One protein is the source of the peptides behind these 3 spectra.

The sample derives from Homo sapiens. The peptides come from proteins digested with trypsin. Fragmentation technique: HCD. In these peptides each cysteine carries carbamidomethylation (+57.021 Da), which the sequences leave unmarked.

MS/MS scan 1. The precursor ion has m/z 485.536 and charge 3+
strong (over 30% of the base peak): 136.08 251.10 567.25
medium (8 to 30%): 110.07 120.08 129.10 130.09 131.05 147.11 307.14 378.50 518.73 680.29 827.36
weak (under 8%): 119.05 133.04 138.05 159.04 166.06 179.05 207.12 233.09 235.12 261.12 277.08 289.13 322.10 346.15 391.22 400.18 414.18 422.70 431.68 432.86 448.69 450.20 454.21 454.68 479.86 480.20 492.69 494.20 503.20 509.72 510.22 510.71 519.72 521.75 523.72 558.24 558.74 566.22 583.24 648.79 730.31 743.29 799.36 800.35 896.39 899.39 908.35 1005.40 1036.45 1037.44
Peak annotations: 147.11: y1, 307.14: y2, 454.21: y3, 743.29: y5, 899.39: y6, 450.20: y6++, 1036.45: y7, 518.73: y7++, 346.15: y7+++, 567.25: y8++, 378.50: y8+++, 648.79: y9++, 432.86: y9+++, 159.04: b1, 322.10: b2, 129.10: y1-H2O, 130.09: y1-NH3, 289.13: y2-H2O, 509.72: y7-H2O++, 510.22: y7-NH3++, 558.24: y8-H2O++, 558.74: y8-NH3++, 492.69: b7-NH3++, 131.05: a1, 479.86: parent-NH3+++, 207.12: int PH-CO, 235.12: int PH, 261.12: int YP, 391.22: int PHR, 583.24: int HRCE, 680.29: int PHRCE, 827.36: int PHRCEF, 110.07: imm(H), 120.08: imm(F), 133.04: imm(C(cam)), 136.08: imm(Y)
Top hit: (+43.01)-DYPHRCEFCK
Posterior probability: 99%

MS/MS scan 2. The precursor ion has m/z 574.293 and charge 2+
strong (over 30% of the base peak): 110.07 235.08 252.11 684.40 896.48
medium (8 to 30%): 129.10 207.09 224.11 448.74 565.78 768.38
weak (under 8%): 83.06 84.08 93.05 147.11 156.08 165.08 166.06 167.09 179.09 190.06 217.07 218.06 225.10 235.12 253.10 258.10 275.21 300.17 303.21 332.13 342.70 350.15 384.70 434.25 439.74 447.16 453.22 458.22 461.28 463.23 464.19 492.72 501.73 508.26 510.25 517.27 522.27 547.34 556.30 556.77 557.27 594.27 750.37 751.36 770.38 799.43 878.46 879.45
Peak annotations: 147.11: y1, 303.21: y2, 434.25: y3, 547.34: y4, 684.40: y5, 342.70: y5++, 799.43: y6, 896.48: y7, 448.74: y7++, 517.27: y8++, 252.11: b2, 464.19: b4, 129.10: y1-H2O, 878.46: y7-H2O, 879.45: y7-NH3, 439.74: y7-H2O++, 508.26: y8-H2O++, 235.08: b2-NH3, 332.13: b3-NH3, 447.16: b4-NH3, 492.72: b8-NH3++, 224.11: a2, 565.78: parent-NH3++, 235.12: int HP, 350.15: int HPD, 463.23: int PDHL, 594.27: int PDHLM, 750.37: int PDHLMR, 84.08: imm(K-NH3), 110.07: imm(H)
Top hit: NHPDHLMRK
Posterior probability: 99%

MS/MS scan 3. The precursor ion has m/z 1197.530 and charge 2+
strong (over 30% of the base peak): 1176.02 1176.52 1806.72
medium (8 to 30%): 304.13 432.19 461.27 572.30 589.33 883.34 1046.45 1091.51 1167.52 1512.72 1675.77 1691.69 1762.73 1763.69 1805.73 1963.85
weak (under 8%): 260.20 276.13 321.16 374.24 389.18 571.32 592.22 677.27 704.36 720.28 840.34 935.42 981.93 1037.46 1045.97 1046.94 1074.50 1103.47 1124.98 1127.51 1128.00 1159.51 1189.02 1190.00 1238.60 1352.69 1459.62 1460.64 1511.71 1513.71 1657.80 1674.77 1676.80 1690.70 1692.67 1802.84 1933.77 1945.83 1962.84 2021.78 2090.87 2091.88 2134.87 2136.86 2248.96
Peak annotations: 260.20: y2, 374.24: y3, 461.27: y4, 589.33: y5, 704.36: y6, 935.42: y8, 1091.51: y9, 1238.60: y10, 1511.71: y12, 1674.77: y13, 1802.84: y14, 1962.84: y15, 981.93: y15++, 1045.97: y16++, 1127.51: y17++, 304.13: b2, 432.19: b3, 592.22: b4, 720.28: b5, 883.34: b6, 1459.62: b10, 1690.70: b12, 1805.73: b13, 1933.77: b14, 2134.87: b16, 571.32: y5-H2O, 572.30: y5-NH3, 1074.50: y9-NH3, 1945.83: y15-NH3, 1037.46: y16-NH3++, 276.13: a2, 1189.02: parent-NH3++, 1128.00: y17++ isotope, 1675.77: y13 isotope, 1691.69: b12 isotope, 1806.72: b13 isotope, 1963.85: y15 isotope
Top hit: (+43.01)-PYQCQYCIFRCADQSNLK
Posterior probability: 99%

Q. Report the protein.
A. Zinc finger protein 711 (ZNF711, Q9Y462).

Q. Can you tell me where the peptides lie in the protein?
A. NHPDHLMRK (404-412), PYQCQYCIFRCADQSNLK (532-549), DYPHRCEFCK (730-739).

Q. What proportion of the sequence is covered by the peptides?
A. They cover 37 of 761 residues (5%).